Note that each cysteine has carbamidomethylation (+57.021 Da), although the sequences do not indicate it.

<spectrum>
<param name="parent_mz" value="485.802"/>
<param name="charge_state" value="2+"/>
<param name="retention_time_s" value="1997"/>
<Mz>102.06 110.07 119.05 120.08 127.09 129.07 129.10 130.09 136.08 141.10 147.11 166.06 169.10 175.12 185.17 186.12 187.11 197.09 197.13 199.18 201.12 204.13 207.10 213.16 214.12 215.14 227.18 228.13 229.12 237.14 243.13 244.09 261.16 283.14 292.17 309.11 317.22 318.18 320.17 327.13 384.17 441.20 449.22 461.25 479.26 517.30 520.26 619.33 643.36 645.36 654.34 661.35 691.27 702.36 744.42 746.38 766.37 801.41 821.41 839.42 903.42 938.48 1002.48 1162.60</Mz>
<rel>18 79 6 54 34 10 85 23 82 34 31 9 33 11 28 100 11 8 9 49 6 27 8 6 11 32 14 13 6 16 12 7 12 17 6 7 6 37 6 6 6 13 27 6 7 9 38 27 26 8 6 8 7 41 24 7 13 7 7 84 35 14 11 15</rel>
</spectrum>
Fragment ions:
129.10 y(1)-H2O
199.18 a(2)
147.11 y(1)
744.42 y(6)
130.09 y(1)-NH3
102.06 imm E
227.18 b(2)
517.30 y(4)
645.36 y(5)
First choice: LIVQEQIK (90%)
Modified residues: none
Chemical formula: C44H79N11O13
Explained intensity: 18%
Bond coverage: 4 of 7
Protein match: Uncharacterized protein (HMPREF9195_00341, A0AA87NRL5)
Protein positions: 131-138
Probably co-isolated: NVEIVHM[Oxidation]VAMGGGK (3+, m/z 486.58): y(2) 204.13, b(2) 214.12, y(3) 261.16, y(4) 318.18, y(5) 449.22, y(6) 520.26, y(7) 619.33, y(9) 903.42, b(8) 938.48, y(10) 1002.48

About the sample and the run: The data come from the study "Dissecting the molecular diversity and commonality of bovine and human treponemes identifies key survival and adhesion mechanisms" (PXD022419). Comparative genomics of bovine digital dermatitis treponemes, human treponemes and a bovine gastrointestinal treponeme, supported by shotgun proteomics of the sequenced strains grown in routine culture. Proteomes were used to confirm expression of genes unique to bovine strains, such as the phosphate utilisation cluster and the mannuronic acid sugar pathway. Conditions of this sample: material: cell pellet. The digest was prepared with trypsin. Measured on Q Exactive.